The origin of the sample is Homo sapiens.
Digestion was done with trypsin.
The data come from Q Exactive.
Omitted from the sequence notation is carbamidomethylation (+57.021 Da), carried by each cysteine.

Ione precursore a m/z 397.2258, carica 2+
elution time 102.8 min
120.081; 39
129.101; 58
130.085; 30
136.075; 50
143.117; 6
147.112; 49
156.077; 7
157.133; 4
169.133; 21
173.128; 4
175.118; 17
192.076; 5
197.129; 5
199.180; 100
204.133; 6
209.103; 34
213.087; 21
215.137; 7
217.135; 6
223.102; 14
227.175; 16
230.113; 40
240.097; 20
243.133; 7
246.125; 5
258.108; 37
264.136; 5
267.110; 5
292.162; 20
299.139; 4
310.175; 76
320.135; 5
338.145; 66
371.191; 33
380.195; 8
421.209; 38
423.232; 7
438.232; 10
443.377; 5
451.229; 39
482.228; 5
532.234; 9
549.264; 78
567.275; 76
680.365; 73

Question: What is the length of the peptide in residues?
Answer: The peptide has 7 residues.

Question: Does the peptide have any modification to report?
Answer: Negative.

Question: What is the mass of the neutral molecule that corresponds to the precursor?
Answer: 792.437 Da, found by subtracting 1.00728 from the m/z and multiplying the difference by 2.

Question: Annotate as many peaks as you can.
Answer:
- 147.112: y1 +K
- 310.175: y2 +Y
- 567.275: y5 +DAA
- 680.365: y6 +L
- 227.175: b2 +LL
- 129.101: y1-H2O
- 130.085: y1-NH3
- 549.264: y5-H2O
- 199.180: a2
- 258.108: internal-DAA
- 371.191: internal-LDAA
- 136.075: imm. Y

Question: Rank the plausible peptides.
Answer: {"LLDAAYK": "85%"}

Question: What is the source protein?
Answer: Plexin-A1 (PLXNA1, Q9UIW2), residues 1535 to 1541.

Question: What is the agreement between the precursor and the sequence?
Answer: Against the calculated m/z of 397.2264, the error is -1.4 ppm.

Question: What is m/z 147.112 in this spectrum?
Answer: m/z 147.112 is y1: the last residue (K), charge 1+.